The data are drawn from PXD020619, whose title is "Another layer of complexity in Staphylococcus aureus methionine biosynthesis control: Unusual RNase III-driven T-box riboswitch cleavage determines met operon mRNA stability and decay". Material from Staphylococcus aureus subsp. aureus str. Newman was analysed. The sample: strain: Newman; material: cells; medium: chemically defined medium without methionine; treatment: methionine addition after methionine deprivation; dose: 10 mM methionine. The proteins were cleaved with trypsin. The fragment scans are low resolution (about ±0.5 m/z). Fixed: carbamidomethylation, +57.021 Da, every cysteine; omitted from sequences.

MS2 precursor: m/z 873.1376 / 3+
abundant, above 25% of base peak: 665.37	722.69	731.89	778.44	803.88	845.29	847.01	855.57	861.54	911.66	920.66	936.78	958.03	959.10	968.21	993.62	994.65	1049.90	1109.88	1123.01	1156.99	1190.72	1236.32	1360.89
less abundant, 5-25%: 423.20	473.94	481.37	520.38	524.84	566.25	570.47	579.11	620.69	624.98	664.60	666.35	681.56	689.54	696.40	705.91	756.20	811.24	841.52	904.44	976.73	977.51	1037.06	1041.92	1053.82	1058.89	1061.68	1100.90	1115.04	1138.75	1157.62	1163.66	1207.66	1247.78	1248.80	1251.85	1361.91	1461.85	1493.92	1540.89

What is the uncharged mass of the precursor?
Result 2616.391 Da; calc: (m/z − 1.00728) × 3.

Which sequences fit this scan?
NATIAIAVGHELGLTYNTIYQNLK
Certainty: 98%

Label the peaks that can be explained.
* 968.21 = b19-H2O^2
* 665.37 = y5
* 1360.89 = b14
* 1236.32 = b23^2
* 722.69 = b15-H2O^2
* 993.62 = y8
* 920.66 = b18^2
* 1109.88 = y20^2
* 1190.72 = b12
* 778.44 = y6
* 911.66 = b18-H2O^2
* 731.89 = b15^2
* 994.65 = y8 iso1
* 1123.01 = b21^2
* 904.44 = y15^2
* 977.51 = b19^2
* 1247.78 = b13
* 1138.75 = y9-H2O
* 1058.89 = b20^2
* 666.35 = y5 iso1
* 1361.91 = b14 iso1
* 579.11 = y9^2
* 1461.85 = b15
* 1540.89 = y13

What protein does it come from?
UDP-N-acetylmuramoyl-tripeptide--D-alanyl-D-alanine ligase (murF, A0A0H3KHX6), residues 287 to 310.

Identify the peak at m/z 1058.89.
m/z 1058.89 is labelled b20^2, which refers to the first 20 residues (NATIAIAVGHELGLTYNTIY), charge 2+.

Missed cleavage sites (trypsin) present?
No missed sites.

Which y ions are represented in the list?
y5, y6, y8, y9, y13, y15 and y20.